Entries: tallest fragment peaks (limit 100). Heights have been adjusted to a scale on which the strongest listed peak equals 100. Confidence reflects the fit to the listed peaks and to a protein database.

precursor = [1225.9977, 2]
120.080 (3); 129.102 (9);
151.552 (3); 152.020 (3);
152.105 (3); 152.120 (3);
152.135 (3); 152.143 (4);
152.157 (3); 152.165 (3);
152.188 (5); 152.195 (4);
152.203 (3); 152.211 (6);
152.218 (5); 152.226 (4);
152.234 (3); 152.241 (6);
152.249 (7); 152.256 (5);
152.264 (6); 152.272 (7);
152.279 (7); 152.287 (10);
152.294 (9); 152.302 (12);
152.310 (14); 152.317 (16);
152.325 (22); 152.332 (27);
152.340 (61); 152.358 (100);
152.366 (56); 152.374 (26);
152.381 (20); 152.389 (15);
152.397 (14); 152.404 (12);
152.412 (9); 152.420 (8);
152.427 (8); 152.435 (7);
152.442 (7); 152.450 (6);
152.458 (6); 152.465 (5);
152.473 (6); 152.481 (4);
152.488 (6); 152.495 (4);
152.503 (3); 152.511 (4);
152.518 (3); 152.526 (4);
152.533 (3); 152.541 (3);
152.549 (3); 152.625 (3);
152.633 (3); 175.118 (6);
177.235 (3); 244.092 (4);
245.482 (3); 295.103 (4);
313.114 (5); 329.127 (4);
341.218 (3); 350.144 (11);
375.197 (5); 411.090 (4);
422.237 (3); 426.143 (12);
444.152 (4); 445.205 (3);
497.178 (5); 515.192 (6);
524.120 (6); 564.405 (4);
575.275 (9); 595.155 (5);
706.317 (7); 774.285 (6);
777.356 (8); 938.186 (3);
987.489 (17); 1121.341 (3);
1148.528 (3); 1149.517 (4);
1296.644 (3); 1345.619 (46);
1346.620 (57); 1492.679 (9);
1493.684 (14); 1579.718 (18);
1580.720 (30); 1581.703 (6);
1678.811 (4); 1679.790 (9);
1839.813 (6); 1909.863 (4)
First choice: ENS[Phospho]MAC[Carbamidomethyl]VSFPTC[Carbamidomethyl]PLAMAEAER
Conf.: almost certain, 99%
Theoretical neutral mass: 2449.9776 Da; Error: +1.3 ppm; Cleavages seen: 12 of 20; Neutral mass: 2449.981 Da
Assigned peaks: 175.118 is y1; 375.197 is y3; 575.275 is y5; 706.317 is y6; 777.356 is y7; 987.489 is y9; 1345.619 is y12; 1492.679 is y13; 1579.718 is y14; 1909.863 is y17; 244.092 is b2; 411.090 is b3; 313.114 is b3-H3PO4; 444.152 is b4-H3PO4; 524.120 is b4-H2O; 515.192 is b5-H3PO4; 595.155 is b5-H2O; 774.285 is b7-H3PO4; 120.080 is immonium F; 1346.620 is y12 iso1; 1493.684 is y13 iso1; 1580.720 is y14 iso1; 1581.703 is y14 iso2

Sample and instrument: The study covers Escherichia coli and Homo sapiens. Conditions of this sample: material: purified recombinant PKA catalytic subunit; genotype: PKAc W196G; method: nano-LC C18, Orbitrap Fusion, HCD DDA.